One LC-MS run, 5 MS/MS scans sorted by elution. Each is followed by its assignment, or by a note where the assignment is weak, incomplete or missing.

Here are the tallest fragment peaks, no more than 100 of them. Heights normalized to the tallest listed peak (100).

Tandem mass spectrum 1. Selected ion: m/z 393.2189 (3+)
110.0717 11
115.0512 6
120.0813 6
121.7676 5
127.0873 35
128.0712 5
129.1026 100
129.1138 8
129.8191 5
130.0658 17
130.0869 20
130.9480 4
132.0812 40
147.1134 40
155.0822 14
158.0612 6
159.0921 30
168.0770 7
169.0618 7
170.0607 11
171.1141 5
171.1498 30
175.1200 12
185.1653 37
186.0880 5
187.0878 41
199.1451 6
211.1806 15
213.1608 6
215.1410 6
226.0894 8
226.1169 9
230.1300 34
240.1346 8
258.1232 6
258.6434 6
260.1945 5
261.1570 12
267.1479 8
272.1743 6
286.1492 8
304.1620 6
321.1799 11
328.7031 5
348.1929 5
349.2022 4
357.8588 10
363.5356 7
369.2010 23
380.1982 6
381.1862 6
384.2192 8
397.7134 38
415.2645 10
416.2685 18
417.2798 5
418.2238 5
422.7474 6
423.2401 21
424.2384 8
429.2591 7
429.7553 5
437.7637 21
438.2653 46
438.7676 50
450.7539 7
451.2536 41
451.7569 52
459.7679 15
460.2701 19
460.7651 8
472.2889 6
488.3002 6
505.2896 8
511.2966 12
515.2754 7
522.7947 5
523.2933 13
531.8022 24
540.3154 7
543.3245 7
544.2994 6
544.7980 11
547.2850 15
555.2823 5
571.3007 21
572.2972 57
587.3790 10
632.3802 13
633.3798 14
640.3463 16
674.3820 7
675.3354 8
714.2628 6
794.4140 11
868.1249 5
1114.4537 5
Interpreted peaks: 147.1134 [y1 +K], 261.1570 [y2 +N], 511.2966 [y4 +LH], 640.3463 [y5 +E], 369.2010 [y6 2+ +P], 794.4140 [y7 +G], 397.7134 [y7 2+], 186.0880 [b2 +QG], 384.2192 [b4 +VV], 129.1026 [y1-H2O], 130.0869 [y1-NH3], 381.1862 [y3-NH3], 168.0770 [b2-H2O], 169.0618 [b2-NH3], 267.1479 [b3-H2O], 423.2401 [b5-H2O], 110.0717 [H immonium]
Candidates:
* QGVVGPELHNK: 0.95
Precursor error: +8.3 ppm

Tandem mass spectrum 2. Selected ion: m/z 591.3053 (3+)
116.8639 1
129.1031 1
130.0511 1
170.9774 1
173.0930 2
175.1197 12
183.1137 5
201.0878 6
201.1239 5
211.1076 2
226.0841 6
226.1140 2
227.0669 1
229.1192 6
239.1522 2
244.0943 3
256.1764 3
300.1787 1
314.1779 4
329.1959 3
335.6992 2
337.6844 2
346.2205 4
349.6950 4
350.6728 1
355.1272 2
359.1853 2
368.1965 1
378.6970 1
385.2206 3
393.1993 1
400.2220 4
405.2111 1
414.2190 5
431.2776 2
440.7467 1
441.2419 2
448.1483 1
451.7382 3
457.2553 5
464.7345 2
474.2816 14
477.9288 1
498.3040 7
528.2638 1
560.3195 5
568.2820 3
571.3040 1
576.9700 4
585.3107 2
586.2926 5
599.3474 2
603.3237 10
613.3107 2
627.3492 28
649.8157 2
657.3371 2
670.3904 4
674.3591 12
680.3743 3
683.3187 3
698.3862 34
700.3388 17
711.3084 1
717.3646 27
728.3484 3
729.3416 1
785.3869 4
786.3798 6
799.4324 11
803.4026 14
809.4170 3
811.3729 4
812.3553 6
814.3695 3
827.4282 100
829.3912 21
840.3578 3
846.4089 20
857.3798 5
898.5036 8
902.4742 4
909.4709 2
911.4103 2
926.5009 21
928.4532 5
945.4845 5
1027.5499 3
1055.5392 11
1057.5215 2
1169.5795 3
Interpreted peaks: 603.3237 [y5], 674.3591 [y6 +A], 337.6844 [y6 2+], 803.4026 [y7 +E], 201.0878 [b2 +EA], 585.3107 [b5 +ERV], 785.3869 [b7 +AE], 393.1993 [b7 2+], 1169.5795 [b11], 129.1031 [y1-H2O], 586.2926 [y5-NH3], 657.3371 [y6-NH3], 786.3798 [y7-NH3], 568.2820 [b5-NH3], 173.0930 [a2]
Candidates:
* EAERVAELAEADARNK: 0.70

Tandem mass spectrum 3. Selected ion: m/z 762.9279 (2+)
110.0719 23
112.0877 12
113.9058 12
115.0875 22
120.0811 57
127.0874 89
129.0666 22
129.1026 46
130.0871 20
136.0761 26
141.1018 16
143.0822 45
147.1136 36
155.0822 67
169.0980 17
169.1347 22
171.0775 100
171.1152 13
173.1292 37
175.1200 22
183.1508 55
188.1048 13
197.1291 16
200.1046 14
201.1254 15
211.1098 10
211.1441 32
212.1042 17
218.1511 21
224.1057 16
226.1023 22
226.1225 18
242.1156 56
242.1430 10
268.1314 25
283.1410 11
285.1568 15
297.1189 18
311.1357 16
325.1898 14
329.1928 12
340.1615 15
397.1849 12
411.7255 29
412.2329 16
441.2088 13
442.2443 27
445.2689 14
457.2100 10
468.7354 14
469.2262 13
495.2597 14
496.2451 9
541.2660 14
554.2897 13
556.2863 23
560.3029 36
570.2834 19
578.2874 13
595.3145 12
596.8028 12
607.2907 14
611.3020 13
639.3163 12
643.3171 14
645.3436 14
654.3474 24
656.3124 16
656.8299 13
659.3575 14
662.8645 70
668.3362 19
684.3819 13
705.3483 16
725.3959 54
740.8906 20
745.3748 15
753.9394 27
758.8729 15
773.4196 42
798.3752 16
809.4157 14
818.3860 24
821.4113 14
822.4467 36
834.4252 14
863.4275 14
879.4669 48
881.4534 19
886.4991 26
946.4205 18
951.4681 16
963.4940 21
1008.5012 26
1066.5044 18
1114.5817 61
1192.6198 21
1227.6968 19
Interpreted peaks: 147.1136 [y1 +K], 218.1511 [y2 +A], 445.2689 [y4 +QV], 560.3029 [y5 +D], 773.4196 [y7 +NV], 886.4991 [y8 +L], 1114.5817 [y10 +NN], 662.8645 [y12 2+ +PL], 201.1254 [b2 +SL], 129.1026 [y1-H2O], 130.0871 [y1-NH3], 654.3474 [y12-NH3 2+], 173.1292 [a2]
Candidates:
* SLPLNNLNVDQVAK: 0.95
Precursor error: +6.9 ppm

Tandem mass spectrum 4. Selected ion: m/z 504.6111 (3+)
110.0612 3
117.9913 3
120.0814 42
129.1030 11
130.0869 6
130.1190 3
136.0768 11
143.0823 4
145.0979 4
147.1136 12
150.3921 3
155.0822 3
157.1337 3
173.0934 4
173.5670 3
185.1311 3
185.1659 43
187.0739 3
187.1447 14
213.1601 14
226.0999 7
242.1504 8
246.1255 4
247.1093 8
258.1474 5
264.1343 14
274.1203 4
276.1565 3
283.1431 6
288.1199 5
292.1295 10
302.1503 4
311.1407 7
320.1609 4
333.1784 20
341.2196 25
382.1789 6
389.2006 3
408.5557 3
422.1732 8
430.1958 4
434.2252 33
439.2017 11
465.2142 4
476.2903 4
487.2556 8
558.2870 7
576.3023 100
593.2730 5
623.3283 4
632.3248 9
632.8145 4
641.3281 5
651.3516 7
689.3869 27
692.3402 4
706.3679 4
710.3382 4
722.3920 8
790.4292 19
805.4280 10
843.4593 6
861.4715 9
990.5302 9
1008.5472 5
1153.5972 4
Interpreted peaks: 147.1136 [y1 +K], 276.1565 [y2 +E], 333.1784 [y3 +G], 434.2252 [y4 +T], 576.3023 [y6 +AA], 689.3869 [y7 +I], 790.4292 [y8 +T], 861.4715 [y9 +A], 1008.5472 [y10 +F], 213.1601 [b2 +VI], 341.2196 [b3 +Q], 651.3516 [b5 +YF], 722.3920 [b6 +A], 129.1030 [y1-H2O], 130.0869 [y1-NH3], 258.1474 [y2-H2O], 558.2870 [y6-H2O], 843.4593 [y9-H2O], 1153.5972 [y11-H2O], 641.3281 [y12-H2O 2+], 487.2556 [b4-NH3], 805.4280 [b7-H2O], 990.5302 [b9-NH3], 185.1659 [a2], 143.0823 [int. AA], 145.0979 [int. AT-CO], 155.0822 [int. AT-H2O], 157.1337 [int. IA-CO], 173.0934 [int. AT], 185.1311 [int. IA], 187.0739 [int. GE], 242.1504 [int. IQ], 264.1343 [int. QY-CO], 283.1431 [int. YF-CO], 288.1199 [int. TGE], 292.1295 [int. QY], 302.1503 [int. FAT-H2O], 311.1407 [int. YF], 320.1609 [int. FAT], 382.1789 [int. YFA], 439.2017 [int. QYF], 120.0814 [F immonium], 136.0768 [Y immonium]
Candidates:
* VIQYFATIAATGEK: 0.98
Precursor error: +5.5 ppm

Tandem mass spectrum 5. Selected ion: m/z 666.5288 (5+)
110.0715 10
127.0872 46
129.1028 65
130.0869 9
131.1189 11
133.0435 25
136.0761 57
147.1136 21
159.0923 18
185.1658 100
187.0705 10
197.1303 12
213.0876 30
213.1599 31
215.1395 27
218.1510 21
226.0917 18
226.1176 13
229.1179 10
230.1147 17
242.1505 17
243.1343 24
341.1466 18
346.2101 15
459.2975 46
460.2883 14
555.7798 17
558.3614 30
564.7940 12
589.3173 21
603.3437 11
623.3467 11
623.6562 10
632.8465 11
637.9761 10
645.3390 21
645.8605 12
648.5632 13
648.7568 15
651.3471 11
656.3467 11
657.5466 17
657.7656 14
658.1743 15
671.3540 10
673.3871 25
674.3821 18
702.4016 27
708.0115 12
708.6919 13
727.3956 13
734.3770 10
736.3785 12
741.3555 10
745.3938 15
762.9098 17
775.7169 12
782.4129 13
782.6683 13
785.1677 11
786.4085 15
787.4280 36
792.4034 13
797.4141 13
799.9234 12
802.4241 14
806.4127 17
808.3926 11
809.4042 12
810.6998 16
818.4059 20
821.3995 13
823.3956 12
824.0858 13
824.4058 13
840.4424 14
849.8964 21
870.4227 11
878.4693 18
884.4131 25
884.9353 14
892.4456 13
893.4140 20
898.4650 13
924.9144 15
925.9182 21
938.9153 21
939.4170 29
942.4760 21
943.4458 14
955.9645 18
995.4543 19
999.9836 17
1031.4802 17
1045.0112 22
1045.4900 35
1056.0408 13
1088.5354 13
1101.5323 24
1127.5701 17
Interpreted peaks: 147.1136 [y1 +K], 218.1510 [y2 +A], 346.2101 [y3 +Q], 459.2975 [y4 +I], 558.3614 [y5 +V], 673.3871 [y6 +D], 787.4280 [y7 +N], 1127.5701 [y10 +PDQ], 213.1599 [b2 +LV], 821.3995 [b13 2+], 1101.5323 [b17 2+], 129.1028 [y1-H2O], 130.0869 [y1-NH3], 898.4650 [y8-NH3], 555.7798 [y10-NH3 2+], 955.9645 [b15-H2O 2+], 185.1658 [a2], 341.1466 [int. PDQ], 110.0715 [H immonium], 133.0435 [C(cam) immonium], 136.0761 [Y immonium], 159.0923 [W immonium]
Candidates:
* LVSDIDYRHYLHEWTC(+57.02)LPDQNDVIQAK: 0.90
Precursor error: +2.8 ppm

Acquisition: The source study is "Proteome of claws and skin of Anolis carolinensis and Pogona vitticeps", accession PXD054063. Organisms in this study: Anolis carolinensis and Pogona vitticeps. Sample conditions: material: back skin. Proteolytic enzyme: trypsin. Fragmentation by HCD; spectra measured on Orbitrap Exploris 480.